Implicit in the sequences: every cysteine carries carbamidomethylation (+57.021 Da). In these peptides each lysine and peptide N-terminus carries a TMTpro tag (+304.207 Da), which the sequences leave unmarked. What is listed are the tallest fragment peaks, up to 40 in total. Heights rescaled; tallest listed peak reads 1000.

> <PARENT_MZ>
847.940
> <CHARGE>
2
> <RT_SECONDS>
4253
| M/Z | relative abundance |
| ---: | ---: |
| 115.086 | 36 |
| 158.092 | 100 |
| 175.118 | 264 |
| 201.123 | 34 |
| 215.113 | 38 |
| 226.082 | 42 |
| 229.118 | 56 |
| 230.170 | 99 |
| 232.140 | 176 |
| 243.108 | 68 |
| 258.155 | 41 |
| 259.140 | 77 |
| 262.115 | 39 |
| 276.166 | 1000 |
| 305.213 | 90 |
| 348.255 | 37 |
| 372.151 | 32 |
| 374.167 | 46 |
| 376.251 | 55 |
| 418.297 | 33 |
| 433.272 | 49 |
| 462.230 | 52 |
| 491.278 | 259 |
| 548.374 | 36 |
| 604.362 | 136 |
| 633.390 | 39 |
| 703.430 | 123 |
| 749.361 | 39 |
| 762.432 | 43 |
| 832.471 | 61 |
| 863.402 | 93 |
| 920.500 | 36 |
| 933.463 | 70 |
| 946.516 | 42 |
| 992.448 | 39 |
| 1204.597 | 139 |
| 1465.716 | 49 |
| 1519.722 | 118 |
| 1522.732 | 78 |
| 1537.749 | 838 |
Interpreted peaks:
y2 276.17
y1 175.12
b2 491.28
y10 1204.60
b3 604.36
b4 703.43
y1-NH3 158.09
y7 863.40
cleaved tag 305.21
y2-NH3 259.14
internal NQ 243.11
b5 832.47
internal DI 229.12
b1 376.25
y3-NH3 374.17
b6 946.52
y2-H2O 258.16
y8 992.45
y6 749.36
internal NQ-CO 215.11
a1 348.26
internal DI-CO 201.12
internal ENQ 372.15
Possible sequences:
1) ADIVENQVMDTR	0.99
Modifications: only the fixed ones; Theoretical neutral mass: 1693.8630 Da; Share of listed intensity explained: 61%; Backbone bonds with an ion: 8 of 11; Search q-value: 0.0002; Protein match: Glutathione S-transferase Mu 1 (Gstm1, P10649); Residues: 97-108; Species: Mus musculus; Observed mass: 1693.865 Da; Order taken from the database: Q7-D10
Likely co-fragmented peptide: QSLEASLAETEGR, charge 2, m/z 847.95; its peaks: y2 232.14, y4 462.23, b3 633.39, b4 762.43, b6 920.50, y9 933.46

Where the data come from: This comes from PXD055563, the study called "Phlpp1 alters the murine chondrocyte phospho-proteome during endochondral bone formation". The analysed material came from Mus musculus. Recorded for this sample: material: chondrocytes; extract: total protein (unenriched); fraction: 03. Digestion was done with trypsin. Measured on Orbitrap Fusion Lumos.